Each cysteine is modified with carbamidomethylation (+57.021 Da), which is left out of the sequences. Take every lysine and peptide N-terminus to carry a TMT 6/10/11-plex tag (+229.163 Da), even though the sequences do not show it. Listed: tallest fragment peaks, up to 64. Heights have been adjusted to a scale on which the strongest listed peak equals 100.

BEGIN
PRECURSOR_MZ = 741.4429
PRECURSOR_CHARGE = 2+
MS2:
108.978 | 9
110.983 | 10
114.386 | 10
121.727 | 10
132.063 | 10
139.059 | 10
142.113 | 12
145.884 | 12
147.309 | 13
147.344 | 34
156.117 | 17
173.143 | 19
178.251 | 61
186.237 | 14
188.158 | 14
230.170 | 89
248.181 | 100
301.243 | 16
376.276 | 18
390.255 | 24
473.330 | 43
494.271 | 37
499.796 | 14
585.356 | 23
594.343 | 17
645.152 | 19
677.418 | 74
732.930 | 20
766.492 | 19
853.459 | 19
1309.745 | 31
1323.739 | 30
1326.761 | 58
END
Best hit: VQQMHRPK
Confidence: 98%
Mods: only the fixed ones
Matched intensity: 27%
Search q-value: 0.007
From protein: Ataxin-3 (ATXN3, P54252)
Location: 183-190
Species: Homo sapiens
Order taken from the database: V1-Q3
Marked peaks:
y1 376.276
y2 473.330
y4 766.492
b3 585.356
b5 853.459
a1 301.243
precursor-NH3++ 732.930
cleaved tag 230.170

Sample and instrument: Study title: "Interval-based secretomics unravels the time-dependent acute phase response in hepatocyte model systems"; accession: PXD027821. The sample comes from Homo sapiens. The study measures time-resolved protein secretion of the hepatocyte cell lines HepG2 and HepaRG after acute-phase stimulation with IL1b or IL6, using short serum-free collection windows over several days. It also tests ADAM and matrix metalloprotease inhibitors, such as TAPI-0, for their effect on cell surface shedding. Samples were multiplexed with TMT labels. Sample conditions: material: secretome (cell culture supernatant). Cleaved with trypsin. The instrument in this experiment was Q Exactive.